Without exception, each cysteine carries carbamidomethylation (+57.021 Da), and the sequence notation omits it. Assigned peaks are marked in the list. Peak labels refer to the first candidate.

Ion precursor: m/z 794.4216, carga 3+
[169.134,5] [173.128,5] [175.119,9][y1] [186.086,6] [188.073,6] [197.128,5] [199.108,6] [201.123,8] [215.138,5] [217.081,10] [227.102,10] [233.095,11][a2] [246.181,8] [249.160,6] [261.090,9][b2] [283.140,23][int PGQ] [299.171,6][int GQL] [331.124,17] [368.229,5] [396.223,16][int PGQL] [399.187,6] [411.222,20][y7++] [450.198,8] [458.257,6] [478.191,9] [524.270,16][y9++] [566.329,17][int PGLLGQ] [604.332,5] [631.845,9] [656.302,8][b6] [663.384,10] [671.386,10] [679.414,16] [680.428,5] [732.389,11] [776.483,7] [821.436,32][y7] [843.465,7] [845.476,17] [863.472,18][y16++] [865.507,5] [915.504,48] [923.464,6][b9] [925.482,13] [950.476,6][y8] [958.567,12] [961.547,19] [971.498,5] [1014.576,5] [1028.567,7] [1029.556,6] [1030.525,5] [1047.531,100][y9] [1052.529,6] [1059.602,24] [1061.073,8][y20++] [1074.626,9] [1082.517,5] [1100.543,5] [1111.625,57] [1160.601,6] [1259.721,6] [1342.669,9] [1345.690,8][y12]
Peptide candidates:
- MEPGQLPGLLGQIPEPNANHLR [90%]
Modifications: none; Matched intensity: 39%; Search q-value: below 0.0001; Source protein: Exportin-2 (100123062, A0A7M7G7W3); Location: 935-956; Observed mass: 2380.243 Da

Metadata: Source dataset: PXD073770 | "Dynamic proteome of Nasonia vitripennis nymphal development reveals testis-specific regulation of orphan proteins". The sample under study is from Nasonia vitripennis. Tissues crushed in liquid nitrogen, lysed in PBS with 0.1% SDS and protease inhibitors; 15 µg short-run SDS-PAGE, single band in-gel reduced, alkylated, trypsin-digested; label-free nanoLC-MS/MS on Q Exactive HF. Digestion protease: trypsin. Instrument = Q Exactive HF.